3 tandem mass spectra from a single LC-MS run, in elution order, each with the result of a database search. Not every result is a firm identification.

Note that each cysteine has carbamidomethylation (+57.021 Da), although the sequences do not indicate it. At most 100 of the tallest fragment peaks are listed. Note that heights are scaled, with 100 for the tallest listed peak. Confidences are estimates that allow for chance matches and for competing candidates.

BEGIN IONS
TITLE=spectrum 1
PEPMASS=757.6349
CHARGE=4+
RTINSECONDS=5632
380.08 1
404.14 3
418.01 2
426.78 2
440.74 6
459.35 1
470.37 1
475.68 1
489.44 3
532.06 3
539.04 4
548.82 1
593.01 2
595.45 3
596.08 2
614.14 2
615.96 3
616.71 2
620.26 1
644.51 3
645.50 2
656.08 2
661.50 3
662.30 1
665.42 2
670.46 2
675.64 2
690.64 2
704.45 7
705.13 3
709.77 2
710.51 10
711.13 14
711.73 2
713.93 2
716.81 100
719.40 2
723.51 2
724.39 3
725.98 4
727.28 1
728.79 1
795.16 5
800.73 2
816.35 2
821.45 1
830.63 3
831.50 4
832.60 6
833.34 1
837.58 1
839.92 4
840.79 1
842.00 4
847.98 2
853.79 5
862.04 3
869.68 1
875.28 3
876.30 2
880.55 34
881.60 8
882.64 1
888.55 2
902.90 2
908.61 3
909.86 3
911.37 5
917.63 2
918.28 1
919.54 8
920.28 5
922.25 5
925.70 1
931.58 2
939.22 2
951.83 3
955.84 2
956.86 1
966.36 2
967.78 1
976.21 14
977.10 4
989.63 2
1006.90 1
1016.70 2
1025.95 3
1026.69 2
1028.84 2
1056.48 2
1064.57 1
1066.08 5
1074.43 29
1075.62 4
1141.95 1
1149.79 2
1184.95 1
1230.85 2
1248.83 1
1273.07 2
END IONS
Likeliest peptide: VHKEDDGVPVICQ[Deamidated]VEHPAVTGNLQTQR (60%); alternatively VHKEDDGVPVICQVEHPAVTGNLQTQR with an M+1 precursor (30%)
Either deamidation, or the instrument picked a heavier isotope.
Precursor neutral mass: 3026.510 Da
Peak labels for the first candidate: y3 = 404.14; y7 = 816.35; y8 = 917.63; y13++ = 725.98; y17++ = 976.21; y19++ = 1074.43; y19+++ = 716.81; b6 = 724.39; b8 = 880.55; y19-H2O+++ or y19-NH3+++ = 711.13; b8 isotope = 881.60

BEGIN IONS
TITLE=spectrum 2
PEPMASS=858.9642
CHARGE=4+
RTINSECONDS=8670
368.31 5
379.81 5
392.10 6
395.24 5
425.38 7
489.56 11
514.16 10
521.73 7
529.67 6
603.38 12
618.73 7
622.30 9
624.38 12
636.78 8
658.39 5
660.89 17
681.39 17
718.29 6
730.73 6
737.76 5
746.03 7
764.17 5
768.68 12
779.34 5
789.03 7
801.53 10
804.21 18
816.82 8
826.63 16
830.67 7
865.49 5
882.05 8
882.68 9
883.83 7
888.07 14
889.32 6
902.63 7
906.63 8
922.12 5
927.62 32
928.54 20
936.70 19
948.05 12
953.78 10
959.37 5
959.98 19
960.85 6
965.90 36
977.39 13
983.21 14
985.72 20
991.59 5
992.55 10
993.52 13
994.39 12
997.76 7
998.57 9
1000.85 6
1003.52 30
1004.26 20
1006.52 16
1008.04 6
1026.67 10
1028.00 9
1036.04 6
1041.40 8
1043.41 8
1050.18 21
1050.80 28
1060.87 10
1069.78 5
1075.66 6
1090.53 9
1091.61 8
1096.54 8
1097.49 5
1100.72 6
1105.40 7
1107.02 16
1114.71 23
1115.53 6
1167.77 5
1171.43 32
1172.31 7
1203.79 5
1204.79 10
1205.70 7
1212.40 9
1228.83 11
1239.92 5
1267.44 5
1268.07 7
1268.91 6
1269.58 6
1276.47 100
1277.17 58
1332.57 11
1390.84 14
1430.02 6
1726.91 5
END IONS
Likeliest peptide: IPTLLNTQPLLELDYTATDRHPQALEAAQAK with an M+1 precursor (50%); alternatively IPTLLN[Deamidated]TQPLLELDYTATDRHPQALEAAQAK (20%); alternatively IPTLLNTQPLLELDYTATDRHPQ[Deamidated]ALEAAQAK (5%); alternatively something else (25%)
Precursor neutral mass: 3431.828 Da (M+1 peak)
Peak labels for the first candidate: y8 = 801.53; y10 = 1026.67; y14++ = 768.68; y15++ = 804.21; y18++ = 993.52; y19++ = 1050.18; y20++ = 1114.71; y21++ = 1171.43; y23++ = 1276.47; y25++ = 1390.84; y25+++ = 927.62; y26+++ = 965.90; y27+++ = 1003.52; y30+++ = 1107.02; b4 = 425.38; b11 = 1204.79; b21++ = 1203.79; a6 or y17+++ = 624.38; b11 isotope = 1205.70

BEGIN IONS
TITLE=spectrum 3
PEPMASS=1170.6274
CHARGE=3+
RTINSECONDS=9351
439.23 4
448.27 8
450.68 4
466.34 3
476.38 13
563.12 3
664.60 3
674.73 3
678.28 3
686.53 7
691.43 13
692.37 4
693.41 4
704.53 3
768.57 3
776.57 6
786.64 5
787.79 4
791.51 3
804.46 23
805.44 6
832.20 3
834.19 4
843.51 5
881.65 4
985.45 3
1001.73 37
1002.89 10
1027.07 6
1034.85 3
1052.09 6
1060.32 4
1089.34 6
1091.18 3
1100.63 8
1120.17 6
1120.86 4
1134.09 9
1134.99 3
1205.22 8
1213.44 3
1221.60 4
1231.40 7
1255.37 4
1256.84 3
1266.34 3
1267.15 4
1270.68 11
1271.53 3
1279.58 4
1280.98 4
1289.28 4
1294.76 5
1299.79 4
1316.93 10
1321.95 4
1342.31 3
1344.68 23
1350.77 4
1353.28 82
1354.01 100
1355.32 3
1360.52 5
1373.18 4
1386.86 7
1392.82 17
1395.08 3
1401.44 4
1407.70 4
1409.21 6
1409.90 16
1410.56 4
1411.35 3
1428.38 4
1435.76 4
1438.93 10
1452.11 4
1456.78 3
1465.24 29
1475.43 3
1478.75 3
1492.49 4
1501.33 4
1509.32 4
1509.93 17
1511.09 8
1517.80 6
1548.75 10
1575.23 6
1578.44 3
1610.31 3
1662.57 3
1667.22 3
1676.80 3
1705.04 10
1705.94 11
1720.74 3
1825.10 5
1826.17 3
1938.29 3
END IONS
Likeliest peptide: LIQHAQIPPEDSEIITNMAHLGVPIVTDSTLR with an M+1 precursor (85%); alternatively something else (15%)
Bonds covered: 12 of 31; Precursor neutral mass: 3508.860 Da (M+1 peak); Order not fixed by the main ion series: L1-H4, A5-Q6, P8-D11, S12-I15, T16-M18, L21-G22, P24-I25, V26-D28, S29-R32
Peak labels: y4 = 476.38; y7 = 791.51; y9 = 1001.73; y10 = 1100.63; y12 = 1270.68; y13 = 1407.70; y14 = 1478.75; y17 = 1825.10; y21++ = 1134.09; y25++ = 1353.28; y26++ = 1409.90; y28++ = 1509.32; b6 = 691.43; b7 = 804.46; b20++ = 1120.17; b22++ = 1205.22; y25-NH3++ or y25-H2O++ = 1344.68; y27-NH3++ or y27-H2O++ = 1465.24; y9 isotope = 1002.89; y12 isotope = 1271.53; y17 isotope = 1826.17

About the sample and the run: Sample organism: Bos taurus. enzyme=trypsin. Acquisition: CID on LTQ Orbitrap. Expect fragment mass errors of up to 0.5 m/z.